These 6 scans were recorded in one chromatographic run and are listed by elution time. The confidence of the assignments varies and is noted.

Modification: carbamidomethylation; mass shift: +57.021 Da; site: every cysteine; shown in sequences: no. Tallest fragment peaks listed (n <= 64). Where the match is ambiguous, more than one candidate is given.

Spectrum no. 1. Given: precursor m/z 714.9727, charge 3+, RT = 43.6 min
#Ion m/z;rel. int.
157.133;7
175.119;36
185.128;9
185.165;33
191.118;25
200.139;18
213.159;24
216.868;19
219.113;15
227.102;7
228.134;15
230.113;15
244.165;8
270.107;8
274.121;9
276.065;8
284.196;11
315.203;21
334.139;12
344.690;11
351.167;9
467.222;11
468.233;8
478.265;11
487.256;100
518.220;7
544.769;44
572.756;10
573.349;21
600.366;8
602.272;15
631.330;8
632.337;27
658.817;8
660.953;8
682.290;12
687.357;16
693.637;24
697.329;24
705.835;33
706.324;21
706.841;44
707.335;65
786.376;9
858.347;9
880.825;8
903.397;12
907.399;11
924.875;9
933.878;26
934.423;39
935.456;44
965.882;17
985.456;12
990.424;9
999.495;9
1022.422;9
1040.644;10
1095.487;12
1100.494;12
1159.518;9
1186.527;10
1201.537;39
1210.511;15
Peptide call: VLAVNQENEHLM(ox)EDYER, carrying a calcium ion in place of two protons (+37.947 Da) at an undetermined site
Confidence in the match: less likely, 35%
Annotation: 175.119 (y1+) | 185.165 (a2+) | 213.159 (b2+) | 284.196 (b3+) | 467.222 (y3+) | 693.637 (prec-CH4SO+++) | 880.825 (y13++) | 933.878 (y15-CH4SO++) | 965.882 (y15++) | 990.424 (y16-CH4SO++) | 1022.422 (y16++)

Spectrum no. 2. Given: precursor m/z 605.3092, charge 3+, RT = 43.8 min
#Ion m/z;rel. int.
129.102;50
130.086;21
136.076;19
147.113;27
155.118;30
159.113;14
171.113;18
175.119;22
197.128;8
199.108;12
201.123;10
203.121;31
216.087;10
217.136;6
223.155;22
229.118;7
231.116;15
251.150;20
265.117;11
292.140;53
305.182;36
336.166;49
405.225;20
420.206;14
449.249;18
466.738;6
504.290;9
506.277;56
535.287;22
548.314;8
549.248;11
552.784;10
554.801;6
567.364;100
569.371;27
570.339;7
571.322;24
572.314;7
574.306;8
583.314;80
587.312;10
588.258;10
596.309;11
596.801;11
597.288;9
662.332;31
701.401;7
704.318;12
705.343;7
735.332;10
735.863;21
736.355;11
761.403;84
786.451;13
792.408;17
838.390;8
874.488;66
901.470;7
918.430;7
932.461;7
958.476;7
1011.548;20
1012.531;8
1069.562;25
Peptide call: VMLGETNPADSKPGT(fo)IR
Confidence in the match: less likely, 35%
Annotation: 175.119 (y1+) | 203.121 (a2+) | 231.116 (b2+) | 535.287 (y10++) | 571.322 (y5+) | 735.863 (y14++) | 786.451 (y7+) | 792.408 (y15++) | 901.470 (y8+) | 1069.562 (y10+)

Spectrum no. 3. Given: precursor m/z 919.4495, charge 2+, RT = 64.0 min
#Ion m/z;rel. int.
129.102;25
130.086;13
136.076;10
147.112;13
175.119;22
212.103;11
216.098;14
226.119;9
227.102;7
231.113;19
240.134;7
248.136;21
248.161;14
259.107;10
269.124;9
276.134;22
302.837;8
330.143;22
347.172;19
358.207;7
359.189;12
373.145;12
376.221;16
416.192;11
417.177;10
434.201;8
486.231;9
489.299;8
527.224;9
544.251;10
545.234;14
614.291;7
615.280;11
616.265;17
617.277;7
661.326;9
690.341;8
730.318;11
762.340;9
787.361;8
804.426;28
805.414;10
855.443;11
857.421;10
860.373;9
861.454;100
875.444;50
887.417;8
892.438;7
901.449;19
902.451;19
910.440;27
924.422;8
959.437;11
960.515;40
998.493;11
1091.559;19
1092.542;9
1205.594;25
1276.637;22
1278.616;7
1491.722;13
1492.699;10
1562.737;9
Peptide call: QFASQANMVGPW(diox)IQTK
Confidence in the match: highly likely, 90%
Formula: C81H124N22O25S; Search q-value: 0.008
Annotation: 129.102 (y1-H2O+) | 130.086 (y1-NH3+) | 147.112 (y1+) | 216.098 (SQ internal) | 248.136 (a2+) | 248.161 (y2+) | 259.107 (b2-NH3+) | 276.134 (b2+) | 330.143 (b3-NH3+) | 347.172 (b3+) | 358.207 (y3-H2O+) | 359.189 (y3-NH3+) | 376.221 (y3+) | 416.192 (b4-H2O+) | 417.177 (b4-NH3+) | 434.201 (b4+) | 486.231 (GPW(diox)I internal) | 489.299 (y4+) | 544.251 (b5-H2O+) | 545.234 (b5-NH3+) | 615.280 (b6-H2O+) | 616.265 (b6-NH3+) | 690.341 (y5-NH3+) | 730.318 (b7-NH3+) | 804.426 (y6+) | 860.373 (b8-H2O+) | 861.454 (y7+) | 910.440 (prec-H2O++) | 959.437 (b9-H2O+) | 960.515 (y8+) | 1091.559 (y9+) | 1205.594 (y10+) | 1276.637 (y11+) | 1491.722 (y13+) | 1562.737 (y14+)

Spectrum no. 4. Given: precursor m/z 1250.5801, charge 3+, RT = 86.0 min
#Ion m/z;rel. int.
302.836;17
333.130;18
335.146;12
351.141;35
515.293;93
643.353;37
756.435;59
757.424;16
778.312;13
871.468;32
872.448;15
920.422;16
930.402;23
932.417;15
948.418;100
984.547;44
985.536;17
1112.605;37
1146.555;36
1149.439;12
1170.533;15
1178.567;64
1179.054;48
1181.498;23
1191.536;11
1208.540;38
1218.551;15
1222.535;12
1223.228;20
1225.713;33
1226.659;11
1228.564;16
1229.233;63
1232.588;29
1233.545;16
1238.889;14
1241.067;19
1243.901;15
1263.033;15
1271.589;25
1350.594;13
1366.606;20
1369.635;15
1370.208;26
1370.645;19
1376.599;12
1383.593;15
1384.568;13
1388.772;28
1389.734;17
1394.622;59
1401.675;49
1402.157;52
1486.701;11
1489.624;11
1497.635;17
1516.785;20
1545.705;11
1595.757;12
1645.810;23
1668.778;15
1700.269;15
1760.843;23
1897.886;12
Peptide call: not identified

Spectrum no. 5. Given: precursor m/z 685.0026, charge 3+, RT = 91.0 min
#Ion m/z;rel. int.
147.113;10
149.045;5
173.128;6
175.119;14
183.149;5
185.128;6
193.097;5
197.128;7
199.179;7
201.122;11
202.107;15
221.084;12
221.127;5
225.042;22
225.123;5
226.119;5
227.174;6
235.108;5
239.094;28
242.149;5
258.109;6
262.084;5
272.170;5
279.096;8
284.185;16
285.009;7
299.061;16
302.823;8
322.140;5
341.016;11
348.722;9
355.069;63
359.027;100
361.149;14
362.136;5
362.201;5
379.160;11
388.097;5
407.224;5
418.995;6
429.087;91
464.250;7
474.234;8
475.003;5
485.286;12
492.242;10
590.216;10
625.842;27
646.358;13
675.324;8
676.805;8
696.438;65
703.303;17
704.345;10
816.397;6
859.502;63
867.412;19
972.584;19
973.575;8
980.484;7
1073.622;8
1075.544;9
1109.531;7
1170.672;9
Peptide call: NM(ox)AEQIIQEIYS(fo)QVQSK
Confidence in the match: less likely, 35%
Annotation: 147.113 (y1+) | 262.084 (b2+) | 362.201 (y3+) | 590.216 (b5+) | 703.303 (b6+) | 704.345 (y6+) | 816.397 (b7+) | 867.412 (y7+) | 980.484 (y8+) | 1109.531 (y9+)

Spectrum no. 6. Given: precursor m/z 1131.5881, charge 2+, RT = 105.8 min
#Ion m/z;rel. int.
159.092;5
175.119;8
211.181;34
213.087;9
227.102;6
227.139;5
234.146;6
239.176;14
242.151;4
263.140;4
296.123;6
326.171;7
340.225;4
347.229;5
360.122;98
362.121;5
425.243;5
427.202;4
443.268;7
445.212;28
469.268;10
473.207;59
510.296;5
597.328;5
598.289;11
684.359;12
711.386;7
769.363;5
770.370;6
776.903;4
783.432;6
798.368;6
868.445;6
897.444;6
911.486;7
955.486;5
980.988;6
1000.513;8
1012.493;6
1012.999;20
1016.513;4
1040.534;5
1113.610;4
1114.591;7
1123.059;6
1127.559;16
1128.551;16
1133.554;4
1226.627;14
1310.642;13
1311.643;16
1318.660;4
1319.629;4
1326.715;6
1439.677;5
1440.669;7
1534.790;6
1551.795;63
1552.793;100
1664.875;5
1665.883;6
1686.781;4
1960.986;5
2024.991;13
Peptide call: (+26)-LVPDM(ox)IPEVVSEQVSSYLSK
Confidence in the match: more likely than not, 80%
Annotation: 211.181 (a2+) | 234.146 (y2+) | 239.176 (b2+) | 326.171 (PEV internal) | 347.229 (y3+) | 360.122 (PDM(ox) internal) | 425.243 (PEVV internal) | 473.207 (PDM(ox)I internal) | 510.296 (y4+) | 597.328 (y5+) | 598.289 (b5+) | 684.359 (y6+) | 711.386 (b6+) | 783.432 (y7+) | 897.444 (y16-H2O++) | 911.486 (y8+) | 1012.493 (y18++) | 1040.534 (y9+) | 1123.059 (prec-NH3++) | 1127.559 (y10+) | 1226.627 (y11+) | 1534.790 (y14-NH3+) | 1551.795 (y14+) | 1552.793 (y14+ iso1) | 1664.875 (y15+) | 1665.883 (y15+ iso1)

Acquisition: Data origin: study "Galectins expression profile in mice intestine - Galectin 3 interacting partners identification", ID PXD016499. Sample species: Mus musculus. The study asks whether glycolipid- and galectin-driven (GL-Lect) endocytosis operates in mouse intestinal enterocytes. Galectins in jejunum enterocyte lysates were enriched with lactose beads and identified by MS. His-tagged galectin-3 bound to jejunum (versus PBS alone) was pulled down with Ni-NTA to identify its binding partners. Sample details: strain: C57BL/6; material: jejunum enterocytes. The proteins were cleaved with trypsin. Dissociation method: HCD.